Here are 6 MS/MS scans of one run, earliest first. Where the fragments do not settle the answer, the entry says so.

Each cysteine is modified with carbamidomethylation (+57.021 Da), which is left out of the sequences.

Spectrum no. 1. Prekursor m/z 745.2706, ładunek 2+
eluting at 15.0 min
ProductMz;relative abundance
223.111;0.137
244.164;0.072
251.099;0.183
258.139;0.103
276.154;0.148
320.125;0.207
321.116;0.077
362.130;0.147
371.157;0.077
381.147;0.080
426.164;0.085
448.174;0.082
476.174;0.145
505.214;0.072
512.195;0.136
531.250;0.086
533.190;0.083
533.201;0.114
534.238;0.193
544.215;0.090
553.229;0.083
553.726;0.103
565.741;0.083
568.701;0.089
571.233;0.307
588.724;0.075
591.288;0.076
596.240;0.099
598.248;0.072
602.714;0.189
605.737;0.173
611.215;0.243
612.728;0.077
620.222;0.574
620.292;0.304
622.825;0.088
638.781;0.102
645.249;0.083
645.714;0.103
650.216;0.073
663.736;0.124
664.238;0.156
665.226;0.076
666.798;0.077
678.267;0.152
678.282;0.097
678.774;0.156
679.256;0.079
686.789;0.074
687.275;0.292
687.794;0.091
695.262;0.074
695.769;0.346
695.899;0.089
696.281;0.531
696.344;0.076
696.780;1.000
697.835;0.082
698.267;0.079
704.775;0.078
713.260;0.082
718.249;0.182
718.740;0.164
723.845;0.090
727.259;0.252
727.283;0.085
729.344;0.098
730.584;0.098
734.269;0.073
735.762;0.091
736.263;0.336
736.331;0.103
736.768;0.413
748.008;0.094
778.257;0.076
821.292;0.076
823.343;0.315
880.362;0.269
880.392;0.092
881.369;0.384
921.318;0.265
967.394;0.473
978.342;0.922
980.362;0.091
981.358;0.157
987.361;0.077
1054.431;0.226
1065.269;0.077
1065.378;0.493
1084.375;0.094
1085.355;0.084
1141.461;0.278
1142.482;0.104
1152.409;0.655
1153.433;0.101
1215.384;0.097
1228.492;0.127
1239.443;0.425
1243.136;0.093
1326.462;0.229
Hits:
1. YSSSSGGS(ph)YEEEK [firm]
Matched peaks: 276.154 -> y2 +EK | 534.238 -> y4 +EE | 921.318 -> y7 +GS(ph)Y | 978.342 -> y8 +G | 1065.378 -> y9 +S | 533.190 -> y9 2+ | 1152.409 -> y10 +S | 1239.443 -> y11 +S | 620.222 -> y11 2+ | 1326.462 -> y12 +S | 663.736 -> y12 2+ | 251.099 -> b2 +YS | 512.195 -> b5 +SSS | 1085.355 -> b10 | 823.343 -> y7-H3PO4 | 880.362 -> y8-H3PO4 | 967.394 -> y9-H3PO4 | 1054.431 -> y10-H3PO4 | 1141.461 -> y11-H3PO4 | 571.233 -> y11-H3PO4 2+ | 611.215 -> y11-H2O 2+ | 1228.492 -> y12-H3PO4 | 320.125 -> b3-H2O | 695.262 -> b8-H3PO4 | 987.361 -> b10-H3PO4 | 223.111 -> a2 | 696.281 -> precursor-H3PO4 2+ | 736.263 -> precursor-H2O 2+ | 664.238 -> y12 2+ M+1 | 736.768 -> precursor-H2O 2+ M+1

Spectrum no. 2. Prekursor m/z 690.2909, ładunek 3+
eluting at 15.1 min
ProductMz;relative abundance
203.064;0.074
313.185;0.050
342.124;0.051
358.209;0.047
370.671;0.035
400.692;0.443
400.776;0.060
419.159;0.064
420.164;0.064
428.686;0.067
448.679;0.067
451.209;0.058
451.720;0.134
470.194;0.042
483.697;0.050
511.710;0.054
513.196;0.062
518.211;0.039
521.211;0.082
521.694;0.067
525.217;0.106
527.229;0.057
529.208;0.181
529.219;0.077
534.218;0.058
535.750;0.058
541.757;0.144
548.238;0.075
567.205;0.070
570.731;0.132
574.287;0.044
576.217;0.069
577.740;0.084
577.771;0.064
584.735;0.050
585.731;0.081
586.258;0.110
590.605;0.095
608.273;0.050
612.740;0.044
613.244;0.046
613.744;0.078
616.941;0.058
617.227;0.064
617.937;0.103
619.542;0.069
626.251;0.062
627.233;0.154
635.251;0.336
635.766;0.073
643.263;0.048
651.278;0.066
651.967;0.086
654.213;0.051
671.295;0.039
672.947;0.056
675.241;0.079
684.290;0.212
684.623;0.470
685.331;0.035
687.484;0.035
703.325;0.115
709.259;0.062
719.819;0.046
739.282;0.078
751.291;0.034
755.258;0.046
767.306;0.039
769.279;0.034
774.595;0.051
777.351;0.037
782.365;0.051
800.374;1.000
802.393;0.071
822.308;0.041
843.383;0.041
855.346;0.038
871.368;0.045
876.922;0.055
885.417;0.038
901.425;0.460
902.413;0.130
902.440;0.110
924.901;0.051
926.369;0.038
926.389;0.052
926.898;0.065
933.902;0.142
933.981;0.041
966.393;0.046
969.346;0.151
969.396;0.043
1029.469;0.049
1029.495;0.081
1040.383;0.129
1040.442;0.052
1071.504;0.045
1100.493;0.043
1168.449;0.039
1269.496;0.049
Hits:
1. DSPS(ph)KSSAEAQTPEDTPNK [tentative]
2. DSPSKS(ph)SAEAQTPEDTPNK [speculative]
3. DSPSKSS(ph)AEAQTPEDTPNK [speculative]
4. DS(ph)PSKSSAEAQTPEDTPNK [speculative]
Too few site-determining ions to place the modification firmly.
Matched peaks (best match): 358.209 -> y3 +PNK | 574.287 -> y5 +DT | 703.325 -> y6 +E | 800.374 -> y7 +P | 400.692 -> y7 2+ | 901.425 -> y8 +T | 451.209 -> y8 2+ | 1029.495 -> y9 +Q | 933.902 -> y17 2+ | 203.064 -> b2 +DS | 769.279 -> b7 | 969.346 -> b9 +AE | 1040.383 -> b10 +A | 1168.449 -> b11 +Q | 584.735 -> b11 2+ | 1269.496 -> b12 +T | 635.251 -> b12 2+ | 782.365 -> y7-H2O | 541.757 -> y10-H2O 2+ | 924.901 -> y17-H2O 2+ | 671.295 -> b7-H3PO4 | 822.308 -> b8-H2O | 871.368 -> b9-H3PO4 | 535.750 -> b11-H3PO4 2+ | 576.217 -> b11-NH3 2+ | 586.258 -> b12-H3PO4 2+ | 626.251 -> b12-H2O 2+ | 739.282 -> b14-H2O 2+ | 684.290 -> precursor-H2O 3+ | 684.623 -> precursor-NH3 3+

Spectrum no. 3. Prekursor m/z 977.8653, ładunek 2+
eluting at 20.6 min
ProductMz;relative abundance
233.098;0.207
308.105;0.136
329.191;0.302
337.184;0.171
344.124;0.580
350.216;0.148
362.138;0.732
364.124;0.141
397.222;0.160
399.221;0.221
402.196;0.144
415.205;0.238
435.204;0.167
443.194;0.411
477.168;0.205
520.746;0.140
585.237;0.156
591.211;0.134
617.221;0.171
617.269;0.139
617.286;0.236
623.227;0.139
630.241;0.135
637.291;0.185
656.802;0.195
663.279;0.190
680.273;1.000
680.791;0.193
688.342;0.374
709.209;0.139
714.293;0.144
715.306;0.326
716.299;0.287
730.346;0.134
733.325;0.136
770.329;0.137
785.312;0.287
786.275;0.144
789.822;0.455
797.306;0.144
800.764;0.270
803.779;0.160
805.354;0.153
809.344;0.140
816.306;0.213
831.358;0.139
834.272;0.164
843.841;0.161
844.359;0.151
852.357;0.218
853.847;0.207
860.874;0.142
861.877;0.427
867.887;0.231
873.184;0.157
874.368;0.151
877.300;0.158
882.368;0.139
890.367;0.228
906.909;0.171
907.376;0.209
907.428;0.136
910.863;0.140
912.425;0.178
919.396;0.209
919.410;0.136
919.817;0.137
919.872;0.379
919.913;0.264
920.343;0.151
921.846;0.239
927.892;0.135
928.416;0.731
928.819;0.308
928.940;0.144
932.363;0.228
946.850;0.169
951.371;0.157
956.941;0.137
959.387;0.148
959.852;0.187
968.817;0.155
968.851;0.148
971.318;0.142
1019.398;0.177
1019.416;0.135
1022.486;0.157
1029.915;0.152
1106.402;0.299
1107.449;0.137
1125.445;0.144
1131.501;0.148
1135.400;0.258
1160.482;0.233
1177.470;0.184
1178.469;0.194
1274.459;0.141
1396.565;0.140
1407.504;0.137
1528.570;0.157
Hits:
1. METVSNASS(ph)SSNPSS(ph)PGR [speculative]
2. METVSNASSS(ph)SNPSS(ph)PGR [speculative]
3. METVSNASSSS(ph)NPSS(ph)PGR [speculative]
4. METVSNAS(ph)SSSNPSS(ph)PGR [speculative]
Too few site-determining ions to place the modification firmly.
Matched peaks (best match): 329.191 -> y3 +PGR | 680.273 -> y6 +PSS(ph) | 1135.400 -> y10 | 1407.504 -> y13 +NAS | 797.306 -> y15 2+ +VS | 362.138 -> b3 +MET | 733.325 -> b7 | 951.371 -> y9-NH3 | 1396.565 -> y14-H3PO4 | 344.124 -> b3-H2O | 443.194 -> b4-H2O | 715.306 -> b7-H2O | 716.299 -> b7-NH3 | 1177.470 -> b12-H3PO4 | 1528.570 -> b15-H3PO4 | 233.098 -> a2 | 968.851 -> precursor-H2O 2+ | 1178.469 -> b12-H3PO4 M+1

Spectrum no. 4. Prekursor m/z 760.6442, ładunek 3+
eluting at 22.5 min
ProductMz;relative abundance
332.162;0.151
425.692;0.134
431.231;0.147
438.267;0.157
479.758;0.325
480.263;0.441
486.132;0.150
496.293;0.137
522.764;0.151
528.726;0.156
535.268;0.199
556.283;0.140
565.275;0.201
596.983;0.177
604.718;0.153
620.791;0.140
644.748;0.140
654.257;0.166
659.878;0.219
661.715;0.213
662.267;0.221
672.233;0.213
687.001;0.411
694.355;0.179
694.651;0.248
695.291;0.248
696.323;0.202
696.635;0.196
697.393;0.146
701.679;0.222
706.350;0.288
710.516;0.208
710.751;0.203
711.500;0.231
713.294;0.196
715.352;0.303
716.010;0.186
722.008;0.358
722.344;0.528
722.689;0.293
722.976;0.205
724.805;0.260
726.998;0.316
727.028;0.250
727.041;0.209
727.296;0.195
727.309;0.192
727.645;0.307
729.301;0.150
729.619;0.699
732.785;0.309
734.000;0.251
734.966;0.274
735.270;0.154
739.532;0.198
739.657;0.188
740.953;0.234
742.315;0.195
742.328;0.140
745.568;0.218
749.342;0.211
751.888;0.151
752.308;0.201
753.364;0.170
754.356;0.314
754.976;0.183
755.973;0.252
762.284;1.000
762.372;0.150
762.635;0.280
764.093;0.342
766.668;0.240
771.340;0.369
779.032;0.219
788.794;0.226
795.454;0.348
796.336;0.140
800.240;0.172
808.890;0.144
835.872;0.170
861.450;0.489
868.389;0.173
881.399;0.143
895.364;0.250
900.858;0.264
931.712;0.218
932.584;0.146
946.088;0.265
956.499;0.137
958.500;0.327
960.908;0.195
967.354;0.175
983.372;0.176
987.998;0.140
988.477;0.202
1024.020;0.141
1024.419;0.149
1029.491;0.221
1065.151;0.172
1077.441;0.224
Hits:
1. (ac)-M(ox)DHTEGS(ph)PAEEPPAHAPSPGK [speculative]
2. (ac)-M(ox)DHT(ph)EGSPAEEPPAHAPSPGK [speculative]
Too few site-determining ions to place the modification firmly.
Matched peaks (best match): 861.450 -> y9 | 431.231 -> y9 2+ | 958.500 -> y10 +P | 479.758 -> y10 2+ | 672.233 -> b5 | 661.715 -> b11 2+ | 535.268 -> y11-H2O 2+ | 796.336 -> y16-NH3 2+ | 754.976 -> precursor-NH3 3+

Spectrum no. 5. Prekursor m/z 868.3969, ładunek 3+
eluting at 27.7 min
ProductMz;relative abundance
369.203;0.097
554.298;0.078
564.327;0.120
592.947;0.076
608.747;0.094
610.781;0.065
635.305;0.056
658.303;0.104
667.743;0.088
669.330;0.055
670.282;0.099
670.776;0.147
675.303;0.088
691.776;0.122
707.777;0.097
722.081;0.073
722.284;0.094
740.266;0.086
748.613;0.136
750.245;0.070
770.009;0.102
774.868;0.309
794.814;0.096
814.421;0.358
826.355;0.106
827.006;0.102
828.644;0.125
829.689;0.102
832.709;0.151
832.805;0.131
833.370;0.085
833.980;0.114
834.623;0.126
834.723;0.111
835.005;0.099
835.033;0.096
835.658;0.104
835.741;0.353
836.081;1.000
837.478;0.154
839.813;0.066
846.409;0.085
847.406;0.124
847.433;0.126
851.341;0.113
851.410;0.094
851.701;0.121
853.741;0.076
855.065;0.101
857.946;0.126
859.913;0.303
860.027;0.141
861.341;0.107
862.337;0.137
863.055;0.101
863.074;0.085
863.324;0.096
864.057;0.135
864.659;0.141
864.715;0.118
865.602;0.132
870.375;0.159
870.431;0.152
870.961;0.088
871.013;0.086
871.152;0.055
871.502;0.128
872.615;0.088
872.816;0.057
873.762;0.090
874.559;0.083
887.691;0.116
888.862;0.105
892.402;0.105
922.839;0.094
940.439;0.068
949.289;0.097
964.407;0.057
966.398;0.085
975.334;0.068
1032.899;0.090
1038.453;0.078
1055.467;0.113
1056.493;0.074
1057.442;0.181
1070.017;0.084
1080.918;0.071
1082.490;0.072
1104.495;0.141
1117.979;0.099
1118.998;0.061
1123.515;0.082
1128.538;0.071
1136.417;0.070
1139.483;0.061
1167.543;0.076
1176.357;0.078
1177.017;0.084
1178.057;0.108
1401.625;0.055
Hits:
1. RPSGTGTGPEDGRPSLGS(ph)PYGQPPR [good]
2. RPSGTGTGPEDGRPS(ph)LGSPYGQPPR [speculative]
Too few site-determining ions to place the modification firmly.
Matched peaks (best match): 554.298 -> y5 | 814.421 -> y7 +PY | 1038.453 -> y9 +GS(ph) | 774.868 -> y14 2+ | 940.439 -> b10 | 1055.467 -> b11 +D | 1117.979 -> b22 2+ | 964.407 -> y8-NH3 | 610.781 -> y11-H2O 2+ | 1123.515 -> y22-NH3 2+ | 846.409 -> b18-H3PO4 2+ | 835.741 -> precursor-H3PO4 3+ | 836.081 -> precursor-H3PO4 3+ M+1

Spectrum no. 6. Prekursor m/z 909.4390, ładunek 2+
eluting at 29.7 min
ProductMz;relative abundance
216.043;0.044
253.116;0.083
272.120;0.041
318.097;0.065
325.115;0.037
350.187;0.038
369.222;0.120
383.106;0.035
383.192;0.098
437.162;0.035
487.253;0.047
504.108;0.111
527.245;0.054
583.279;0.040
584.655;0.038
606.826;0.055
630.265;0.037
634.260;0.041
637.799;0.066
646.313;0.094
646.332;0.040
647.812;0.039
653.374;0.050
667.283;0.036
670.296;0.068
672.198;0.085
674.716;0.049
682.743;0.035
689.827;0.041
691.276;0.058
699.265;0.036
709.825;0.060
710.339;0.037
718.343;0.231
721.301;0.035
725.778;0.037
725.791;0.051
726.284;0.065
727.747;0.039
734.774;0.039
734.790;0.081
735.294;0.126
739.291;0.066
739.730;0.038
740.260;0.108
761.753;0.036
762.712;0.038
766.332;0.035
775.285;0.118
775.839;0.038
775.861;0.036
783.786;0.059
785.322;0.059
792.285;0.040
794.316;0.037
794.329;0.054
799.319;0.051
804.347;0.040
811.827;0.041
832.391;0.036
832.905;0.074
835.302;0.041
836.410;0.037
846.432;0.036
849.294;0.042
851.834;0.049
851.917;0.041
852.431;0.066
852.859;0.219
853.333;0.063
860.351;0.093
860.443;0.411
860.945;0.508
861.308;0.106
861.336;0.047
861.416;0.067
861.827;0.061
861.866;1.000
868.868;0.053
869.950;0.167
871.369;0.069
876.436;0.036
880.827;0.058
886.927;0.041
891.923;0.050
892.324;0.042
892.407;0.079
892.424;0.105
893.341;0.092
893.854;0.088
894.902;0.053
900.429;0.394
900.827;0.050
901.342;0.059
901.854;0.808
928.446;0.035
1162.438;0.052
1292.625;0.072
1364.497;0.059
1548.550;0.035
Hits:
1. GPLDGSPY(ph)AQVQRPPR [good]
Matched peaks: 369.222 -> y3 +PPR | 653.374 -> y5 +QR | 646.313 -> y10 2+ | 689.827 -> y11 2+ +S | 718.343 -> y12 2+ +G | 775.861 -> y13 2+ +D | 832.391 -> y14 2+ +L | 383.192 -> b4 | 527.245 -> b6 +GS | 637.799 -> y10-NH3 2+ | 709.825 -> y12-NH3 2+ | 860.443 -> precursor-H3PO4 2+ | 900.429 -> precursor-H2O 2+ | 860.945 -> precursor-H3PO4 2+ M+1

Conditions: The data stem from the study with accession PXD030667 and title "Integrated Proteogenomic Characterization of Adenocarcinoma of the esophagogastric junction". The biological material was derived from Homo sapiens. Tissue ground in liquid nitrogen, Triton X-100 lysis, TCA precipitation, trypsin digestion; IMAC phosphopeptide enrichment for phosphoproteome; nanoElute nanoLC on 25 cm C18 column, timsTOF Pro in PASEF mode. Proteins were subjected to digestion with trypsin.